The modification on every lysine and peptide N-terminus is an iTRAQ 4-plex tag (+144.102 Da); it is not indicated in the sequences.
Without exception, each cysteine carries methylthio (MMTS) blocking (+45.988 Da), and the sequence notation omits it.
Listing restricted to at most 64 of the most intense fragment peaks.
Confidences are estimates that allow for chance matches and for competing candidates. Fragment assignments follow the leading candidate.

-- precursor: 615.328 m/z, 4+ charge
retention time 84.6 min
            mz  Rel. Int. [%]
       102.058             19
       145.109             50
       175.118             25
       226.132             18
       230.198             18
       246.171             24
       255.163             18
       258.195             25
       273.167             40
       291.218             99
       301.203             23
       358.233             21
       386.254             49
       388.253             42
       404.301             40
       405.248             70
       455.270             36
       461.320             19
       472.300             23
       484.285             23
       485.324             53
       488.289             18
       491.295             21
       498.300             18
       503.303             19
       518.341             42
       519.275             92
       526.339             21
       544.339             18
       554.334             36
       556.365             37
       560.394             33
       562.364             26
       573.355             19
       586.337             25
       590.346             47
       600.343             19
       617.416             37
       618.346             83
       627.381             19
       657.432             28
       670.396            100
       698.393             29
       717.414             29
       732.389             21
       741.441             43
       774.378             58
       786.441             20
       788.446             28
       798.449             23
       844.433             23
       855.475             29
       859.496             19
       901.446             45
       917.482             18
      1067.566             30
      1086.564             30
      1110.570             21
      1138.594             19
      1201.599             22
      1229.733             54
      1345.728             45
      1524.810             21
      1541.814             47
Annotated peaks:
| m/z | ion |
|---|---|
| 175.118 | y1+ |
| 844.433 | y7+ |
| 901.446 | y8+ |
| 1541.814 | y13+ |
| 258.195 | b1+ |
| 519.275 | b3+ |
| 618.346 | b4+ |
| 788.446 | b6+ |
| 917.482 | b7+ |
| 1524.810 | y13-NH3+ |
| 600.343 | b4-H2O+ |
| 230.198 | a1+ |
| 590.346 | a4+ |
| 145.109 | whole tag |
Possible peptides: {"IM[Oxidation]NVLGEPVDGKGPVQTEDR": "good, 90%"}
Formula: C99[13C]6H176N28[15N]2O35S
Share of listed intensity explained: 25%
Taxon: Acidithiobacillus ferrooxidans
Precursor neutral mass: 2457.283 Da
Probably co-isolated: QIVANAGGEGSVVLNK/3 at m/z 615.34, with y1+ 291.218, b2+ 386.254, b3+ 485.324, y3+ 518.341, y4+ 617.416, b6+ 741.441

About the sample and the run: Taxonomy: Acidithiobacillus ferrooxidans ATCC 53993. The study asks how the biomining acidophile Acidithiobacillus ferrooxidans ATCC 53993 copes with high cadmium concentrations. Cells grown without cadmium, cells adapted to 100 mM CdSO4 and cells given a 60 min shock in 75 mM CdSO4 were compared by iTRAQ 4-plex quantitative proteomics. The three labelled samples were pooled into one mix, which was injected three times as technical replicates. Recorded for this sample: strain: ATCC 53993; material: cells; itraq mix: control (114), adapted to 100 mM CdSO4 (115), 60 min shock in 75 mM CdSO4 (116). Enzymatic digestion was performed using trypsin. The instrument in this experiment was TripleTOF 5600.